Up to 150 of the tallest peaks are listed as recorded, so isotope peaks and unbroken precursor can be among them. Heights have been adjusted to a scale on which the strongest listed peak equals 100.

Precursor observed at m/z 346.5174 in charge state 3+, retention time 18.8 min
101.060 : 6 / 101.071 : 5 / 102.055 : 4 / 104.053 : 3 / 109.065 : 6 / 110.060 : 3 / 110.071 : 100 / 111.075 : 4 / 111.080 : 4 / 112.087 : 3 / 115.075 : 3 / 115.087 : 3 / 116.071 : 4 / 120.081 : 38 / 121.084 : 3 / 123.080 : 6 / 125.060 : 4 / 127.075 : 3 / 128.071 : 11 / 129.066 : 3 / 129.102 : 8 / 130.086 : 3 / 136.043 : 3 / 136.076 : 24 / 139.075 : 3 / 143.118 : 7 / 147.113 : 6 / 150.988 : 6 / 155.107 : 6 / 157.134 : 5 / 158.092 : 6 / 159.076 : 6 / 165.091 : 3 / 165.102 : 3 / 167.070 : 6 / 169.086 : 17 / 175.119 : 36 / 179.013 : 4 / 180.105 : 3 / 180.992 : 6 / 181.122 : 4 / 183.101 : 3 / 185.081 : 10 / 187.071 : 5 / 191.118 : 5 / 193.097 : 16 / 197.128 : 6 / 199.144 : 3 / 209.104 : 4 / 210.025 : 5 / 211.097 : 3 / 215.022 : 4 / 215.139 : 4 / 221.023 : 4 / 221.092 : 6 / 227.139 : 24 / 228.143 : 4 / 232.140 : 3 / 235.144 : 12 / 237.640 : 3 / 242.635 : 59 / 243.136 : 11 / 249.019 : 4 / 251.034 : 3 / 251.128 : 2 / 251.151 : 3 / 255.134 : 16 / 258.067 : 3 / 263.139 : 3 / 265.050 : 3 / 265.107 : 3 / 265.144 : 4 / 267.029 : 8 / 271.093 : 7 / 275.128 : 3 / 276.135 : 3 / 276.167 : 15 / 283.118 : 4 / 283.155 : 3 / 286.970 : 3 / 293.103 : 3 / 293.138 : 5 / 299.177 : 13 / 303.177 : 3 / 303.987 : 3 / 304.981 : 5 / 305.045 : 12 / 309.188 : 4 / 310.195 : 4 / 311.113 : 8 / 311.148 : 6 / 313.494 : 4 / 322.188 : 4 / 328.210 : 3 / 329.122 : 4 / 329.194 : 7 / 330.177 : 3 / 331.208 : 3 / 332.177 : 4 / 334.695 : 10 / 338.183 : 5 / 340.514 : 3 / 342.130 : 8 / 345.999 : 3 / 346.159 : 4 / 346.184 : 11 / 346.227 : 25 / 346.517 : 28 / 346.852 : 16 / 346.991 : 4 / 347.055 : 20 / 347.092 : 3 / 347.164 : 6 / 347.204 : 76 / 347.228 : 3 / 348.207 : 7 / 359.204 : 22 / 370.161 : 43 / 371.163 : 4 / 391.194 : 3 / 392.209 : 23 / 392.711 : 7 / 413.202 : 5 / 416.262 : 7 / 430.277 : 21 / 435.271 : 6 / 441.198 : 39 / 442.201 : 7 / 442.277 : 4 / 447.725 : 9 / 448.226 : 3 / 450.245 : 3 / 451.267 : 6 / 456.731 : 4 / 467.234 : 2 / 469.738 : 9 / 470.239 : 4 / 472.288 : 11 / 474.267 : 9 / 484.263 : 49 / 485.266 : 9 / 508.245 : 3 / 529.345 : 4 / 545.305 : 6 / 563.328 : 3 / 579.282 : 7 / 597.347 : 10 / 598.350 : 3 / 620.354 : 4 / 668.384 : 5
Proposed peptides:
1. (+26)-VEDALHATR: 90%
Explained intensity: 45% | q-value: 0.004 | Measured neutral mass: 1036.530 Da
Fragment ions: y1 (175.12), y2 (276.17), y4 (484.26), y4²⁺ (242.64), y5 (597.35), y5²⁺ (299.18), y6 (668.38), y6²⁺ (334.70), y7²⁺ (392.21), y8²⁺ (456.73), b2 (255.13), b3 (370.16), b4 (441.20), y1-NH3 (158.09), y3-H2O (329.19), y3-NH3 (330.18), y3-H2O²⁺ (165.10), y4-NH3 (467.23), y8-H2O²⁺ (447.73), a2 (227.14), a4 (413.20), prec-H2O³⁺ (340.51), prec³⁺ (346.52), int(DA-CO) (159.08), int(DA) (187.07), int(HA) (209.10), int(LH) (251.15), int(ALH) (322.19), E immonium (102.06), H immonium (110.07), R-NH3 immonium (112.09), H immonium iso1 (111.08), a2 iso1 (228.14), y4²⁺ iso1 (243.14), prec³⁺ iso1 (346.85), b3 iso1 (371.16), y7²⁺ iso1 (392.71), b4 iso1 (442.20), y8-H2O²⁺ iso1 (448.23), y4 iso1 (485.27), y5 iso1 (598.35)

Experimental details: The proteins underwent trypsin digestion. Measured on Orbitrap Exploris 480 (HCD).